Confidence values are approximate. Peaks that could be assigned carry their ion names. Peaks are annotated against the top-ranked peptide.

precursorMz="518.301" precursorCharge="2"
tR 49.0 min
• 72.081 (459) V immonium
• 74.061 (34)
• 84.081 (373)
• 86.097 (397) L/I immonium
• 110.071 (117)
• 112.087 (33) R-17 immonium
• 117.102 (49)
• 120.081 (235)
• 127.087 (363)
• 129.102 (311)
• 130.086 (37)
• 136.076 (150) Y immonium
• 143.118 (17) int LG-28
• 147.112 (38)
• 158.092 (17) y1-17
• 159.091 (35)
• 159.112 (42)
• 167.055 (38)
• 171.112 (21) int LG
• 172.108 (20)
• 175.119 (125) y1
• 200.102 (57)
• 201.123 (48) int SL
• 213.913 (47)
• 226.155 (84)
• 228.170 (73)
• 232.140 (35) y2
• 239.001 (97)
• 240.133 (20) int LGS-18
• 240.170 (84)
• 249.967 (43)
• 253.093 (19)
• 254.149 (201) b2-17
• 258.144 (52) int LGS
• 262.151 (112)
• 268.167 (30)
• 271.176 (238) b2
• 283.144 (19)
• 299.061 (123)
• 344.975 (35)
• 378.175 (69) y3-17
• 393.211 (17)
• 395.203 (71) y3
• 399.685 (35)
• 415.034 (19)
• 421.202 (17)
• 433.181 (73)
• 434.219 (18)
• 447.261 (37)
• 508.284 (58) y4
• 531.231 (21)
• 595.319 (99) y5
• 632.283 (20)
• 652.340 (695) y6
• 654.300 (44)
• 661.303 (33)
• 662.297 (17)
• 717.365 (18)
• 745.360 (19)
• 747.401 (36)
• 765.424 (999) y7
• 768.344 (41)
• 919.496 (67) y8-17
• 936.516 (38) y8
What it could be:
1. VK[Carbamyl]LGSLYGR, fairly high
Bonds covered: 8 of 8
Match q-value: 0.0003
Protein match: Transglutaminase-like domain-containing protein (DPMN_165243, A0A9D4EVQ6)
Neutral mass: 1034.587 Da

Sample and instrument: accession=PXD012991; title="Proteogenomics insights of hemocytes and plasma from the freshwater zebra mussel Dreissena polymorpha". The sample comes from Dreissena polymorpha. The digest was prepared with trypsin. Spectra were acquired on Q Exactive.